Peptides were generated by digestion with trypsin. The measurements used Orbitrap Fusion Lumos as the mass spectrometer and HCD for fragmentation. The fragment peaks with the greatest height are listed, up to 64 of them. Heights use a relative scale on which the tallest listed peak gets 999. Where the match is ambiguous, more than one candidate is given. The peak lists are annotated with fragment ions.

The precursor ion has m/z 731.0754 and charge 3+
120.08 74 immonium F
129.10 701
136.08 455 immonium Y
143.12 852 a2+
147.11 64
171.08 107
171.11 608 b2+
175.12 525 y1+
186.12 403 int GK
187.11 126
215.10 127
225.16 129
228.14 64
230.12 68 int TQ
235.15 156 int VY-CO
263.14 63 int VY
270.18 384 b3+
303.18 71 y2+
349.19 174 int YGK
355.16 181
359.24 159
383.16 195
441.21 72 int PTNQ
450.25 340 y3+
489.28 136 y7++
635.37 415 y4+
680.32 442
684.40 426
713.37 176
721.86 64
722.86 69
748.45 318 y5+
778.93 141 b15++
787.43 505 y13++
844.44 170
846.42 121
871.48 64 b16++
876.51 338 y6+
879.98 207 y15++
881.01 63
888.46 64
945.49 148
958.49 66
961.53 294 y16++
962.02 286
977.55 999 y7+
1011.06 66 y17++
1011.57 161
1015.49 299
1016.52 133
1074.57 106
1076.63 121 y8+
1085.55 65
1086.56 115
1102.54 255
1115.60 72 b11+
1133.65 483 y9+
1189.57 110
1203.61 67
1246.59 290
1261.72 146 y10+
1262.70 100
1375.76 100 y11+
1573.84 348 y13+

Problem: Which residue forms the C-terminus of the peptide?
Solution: Arginine [R].

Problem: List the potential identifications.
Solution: GIVYGKPTNQGVTQLK(+57.02)FQR (high)

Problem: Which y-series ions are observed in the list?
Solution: y1, y2, y3, y4, y5, y6, y7, y8, y9, y10, y11, y13, y15, y16 and y17.